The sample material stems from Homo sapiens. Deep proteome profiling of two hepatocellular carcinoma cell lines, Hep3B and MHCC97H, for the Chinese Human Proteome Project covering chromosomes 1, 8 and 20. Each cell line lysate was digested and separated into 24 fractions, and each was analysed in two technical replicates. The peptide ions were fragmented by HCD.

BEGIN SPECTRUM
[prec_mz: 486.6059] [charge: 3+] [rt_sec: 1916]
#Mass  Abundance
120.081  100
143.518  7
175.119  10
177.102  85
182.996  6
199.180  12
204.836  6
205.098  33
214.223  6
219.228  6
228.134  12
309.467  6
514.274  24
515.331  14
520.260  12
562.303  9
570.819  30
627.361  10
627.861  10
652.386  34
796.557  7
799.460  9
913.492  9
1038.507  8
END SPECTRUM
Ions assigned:
175.12,y1 +R
515.33,y4 +NLL
652.39,y5 +H
799.46,y6 +F
514.27,y8^2 +NN
570.82,y9^2 +L
627.36,y10^2 +L
205.10,b2 +GF
562.30,y9-NH3^2
520.26,b9-H2O^2
177.10,a2
228.13,int(LN)
120.08,F immonium
627.86,y10^2 iso1
Candidates, best first:
* GFLLNNFHNLLR (firm, 99%)
Modifications: none
Precursor mass error: +1.3 ppm
Share of listed intensity explained: 84%
Protein match: Short transient receptor potential channel 4-associated protein (TRPC4AP, Q8TEL6)
Protein positions: 723-734
Species: Homo sapiens
Measured neutral mass: 1456.796 Da
Order taken from the database: G1-F2, N9-L11